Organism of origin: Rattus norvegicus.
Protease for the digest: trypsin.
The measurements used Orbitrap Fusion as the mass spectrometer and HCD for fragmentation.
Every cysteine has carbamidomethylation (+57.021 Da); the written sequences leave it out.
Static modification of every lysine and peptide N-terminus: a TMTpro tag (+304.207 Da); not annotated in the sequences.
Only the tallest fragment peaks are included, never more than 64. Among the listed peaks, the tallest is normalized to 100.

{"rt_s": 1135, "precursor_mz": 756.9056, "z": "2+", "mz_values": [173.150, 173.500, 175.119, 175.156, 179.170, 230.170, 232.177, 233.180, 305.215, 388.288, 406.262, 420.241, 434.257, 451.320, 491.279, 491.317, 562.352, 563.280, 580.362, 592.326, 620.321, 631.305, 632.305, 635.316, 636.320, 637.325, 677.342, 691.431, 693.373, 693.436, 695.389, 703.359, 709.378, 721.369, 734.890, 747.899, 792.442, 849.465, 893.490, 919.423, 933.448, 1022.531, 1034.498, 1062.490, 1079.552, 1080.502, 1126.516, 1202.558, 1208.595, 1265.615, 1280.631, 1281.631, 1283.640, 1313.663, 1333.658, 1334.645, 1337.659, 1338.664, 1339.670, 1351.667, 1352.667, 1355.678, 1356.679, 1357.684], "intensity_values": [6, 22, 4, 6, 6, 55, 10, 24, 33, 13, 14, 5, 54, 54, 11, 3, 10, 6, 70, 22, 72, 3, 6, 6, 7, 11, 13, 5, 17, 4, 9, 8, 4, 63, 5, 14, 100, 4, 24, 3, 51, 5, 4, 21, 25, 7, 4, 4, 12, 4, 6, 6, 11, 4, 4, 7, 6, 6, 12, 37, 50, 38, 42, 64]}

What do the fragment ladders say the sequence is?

Since the precursor at m/z 756.9056 has charge 2+, its neutral mass is 1511.797 Da.

y ions: C-terminus first, starting mass water plus a proton (19.018):
y1 451.320: +432.302 = K(+304.21)
y2 580.362: +129.042 = E
y3 695.389: +115.027 = D
y4 792.442: +97.053 = P
y5 893.490: +101.048 = T
y6 1022.531: +129.041 = E
y7 1079.552: +57.021 = G
Remainder from the last y ion to MH+: 433.25 = E with the terminal +304.21

b ions: N-terminus first, starting mass one proton (1.007):
b1 434.257: +433.250 = E with the terminal +304.21
b2 491.279: +57.022 = G
b3 620.321: +129.042 = E
b4 721.369: +101.048 = T
b6 933.448: +212.079 = a gap that may be D + P (this step gives no order)
b7 1062.490: +129.042 = E
Interval from the last b ion to the full peptide (MH+ less H2O): 432.30 = K(+304.21)

The peptide assignment is EGETPDEK, for which the calculated mass is 1511.796 Da.

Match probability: 99%
Marked peaks: y4 = 792.442, b3 = 620.321, y2 = 580.362, b4 = 721.369, b1 = 434.257, y1 = 451.320, b6 = 933.448, whole tag = 305.215, y7 = 1079.552, y5 = 893.490, a3 = 592.326, b7 = 1062.490, a4 = 693.373, a1 = 406.262, p-H2O²⁺ = 747.899, b2 = 491.279, y2-H2O = 562.352, y3 = 695.389, b4-H2O = 703.359, y6 = 1022.531, a7 = 1034.498